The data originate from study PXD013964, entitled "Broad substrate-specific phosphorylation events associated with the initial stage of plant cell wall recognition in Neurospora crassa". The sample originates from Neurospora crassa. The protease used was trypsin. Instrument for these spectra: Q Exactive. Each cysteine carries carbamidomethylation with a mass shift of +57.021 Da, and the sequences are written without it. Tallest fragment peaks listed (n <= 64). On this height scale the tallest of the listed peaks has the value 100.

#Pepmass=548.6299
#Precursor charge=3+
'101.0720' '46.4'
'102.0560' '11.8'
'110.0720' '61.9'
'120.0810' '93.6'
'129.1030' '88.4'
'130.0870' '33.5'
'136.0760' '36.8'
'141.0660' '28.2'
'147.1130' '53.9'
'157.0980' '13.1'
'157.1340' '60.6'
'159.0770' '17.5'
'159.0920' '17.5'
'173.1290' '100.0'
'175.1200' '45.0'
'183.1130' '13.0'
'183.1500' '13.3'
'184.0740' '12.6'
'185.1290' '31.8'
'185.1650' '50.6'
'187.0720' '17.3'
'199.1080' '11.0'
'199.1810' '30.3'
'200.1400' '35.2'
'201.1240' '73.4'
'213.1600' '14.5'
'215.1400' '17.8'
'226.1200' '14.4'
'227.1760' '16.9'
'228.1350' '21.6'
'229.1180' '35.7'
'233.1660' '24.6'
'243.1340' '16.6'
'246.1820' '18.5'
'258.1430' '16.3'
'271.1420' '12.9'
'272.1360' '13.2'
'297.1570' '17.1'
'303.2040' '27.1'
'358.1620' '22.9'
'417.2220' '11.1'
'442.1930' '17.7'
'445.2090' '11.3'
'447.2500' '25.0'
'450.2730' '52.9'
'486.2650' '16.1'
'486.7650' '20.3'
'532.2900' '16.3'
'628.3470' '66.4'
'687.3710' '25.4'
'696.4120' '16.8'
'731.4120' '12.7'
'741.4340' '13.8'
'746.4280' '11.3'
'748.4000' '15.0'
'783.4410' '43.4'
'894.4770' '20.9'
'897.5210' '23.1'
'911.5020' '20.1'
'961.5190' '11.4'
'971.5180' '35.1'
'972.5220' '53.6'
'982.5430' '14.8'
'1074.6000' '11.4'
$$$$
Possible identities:
* ADGVNILNVGKTWEK (0.90)
Modifications: none; Precursor error: +0.0 ppm; Backbone bonds with an ion: 5 of 14; Protein match: Small ribosomal subunit protein uS11 (rps-0, Q01291); Organism: Neurospora crassa; Residues whose order the peaks leave open: A1-D2, G3-I6, N8-V9, G10-E14
Assignments: immonium E 102.0560 | y1-H2O 129.1030 | y1-NH3 130.0870 | y1 147.1130 | a2 159.0770 | immonium W 159.0920 | b2 187.0720 | y2-H2O 258.1430 | y3-NH3 445.2090 | y6 748.4000 | y8 961.5190 | y9 1074.6000